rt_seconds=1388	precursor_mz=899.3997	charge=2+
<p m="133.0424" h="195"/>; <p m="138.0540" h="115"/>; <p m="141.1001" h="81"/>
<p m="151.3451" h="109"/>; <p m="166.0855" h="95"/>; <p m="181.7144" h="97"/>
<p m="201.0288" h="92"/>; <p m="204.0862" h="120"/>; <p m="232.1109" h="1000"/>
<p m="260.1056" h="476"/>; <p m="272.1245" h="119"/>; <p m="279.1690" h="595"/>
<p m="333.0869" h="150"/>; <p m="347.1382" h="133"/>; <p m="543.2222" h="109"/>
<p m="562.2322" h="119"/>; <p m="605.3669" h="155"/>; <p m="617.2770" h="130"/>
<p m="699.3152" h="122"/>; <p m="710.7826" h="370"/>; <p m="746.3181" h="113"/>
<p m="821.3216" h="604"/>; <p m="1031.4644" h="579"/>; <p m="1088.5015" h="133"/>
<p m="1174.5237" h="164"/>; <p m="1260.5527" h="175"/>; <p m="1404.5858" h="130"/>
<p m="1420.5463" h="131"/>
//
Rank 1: C[Carbamidomethyl]VSGKC[Carbamidomethyl]EPIGC[Carbamidomethyl]DGVLF (prob. 99%)
PTMs: carbamidomethylation on C1, carbamidomethylation on C6 and carbamidomethylation on C11 | Formula: C75H120N20O25S3 | Calculated monoisotopic mass: 1796.7896 Da | Precursor mass error: -2.6 ppm | Bonds covered: 8 of 15 | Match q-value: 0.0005 | Protein: ADAMTS-like protein 2 (Adamtsl2, Q7TSK7) | Observed mass: 1796.785 Da | Cleavage: one end was not made by the enzyme | Residues the ladder does not order: C1-V2, G4-E7, P8-I9, C11-G13
Peak labels: a(1) at 133.0424, y(1) at 166.0855, a(2) at 232.1109, b(2) at 260.1056, internal DGV at 272.1245, y(2) at 279.1690, internal GC[Carbamidomethyl]D at 333.0869, b(3) at 347.1382, internal PIGC[Carbamidomethyl]D at 543.2222, b(13)++ at 710.7826, b(7) at 821.3216, b(9) at 1031.4644, b(10) at 1088.5015, b(13) at 1420.5463

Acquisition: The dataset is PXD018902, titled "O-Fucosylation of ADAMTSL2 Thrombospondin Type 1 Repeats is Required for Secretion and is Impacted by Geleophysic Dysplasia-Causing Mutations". Derived from Mus musculus. Sample details: strain: HEK293T (expression host); material: purified recombinant ADAMTSL2-Myc-6xHis protein. Protease: chymotrypsin. The instrument was Q Exactive, and the fragmentation method was HCD.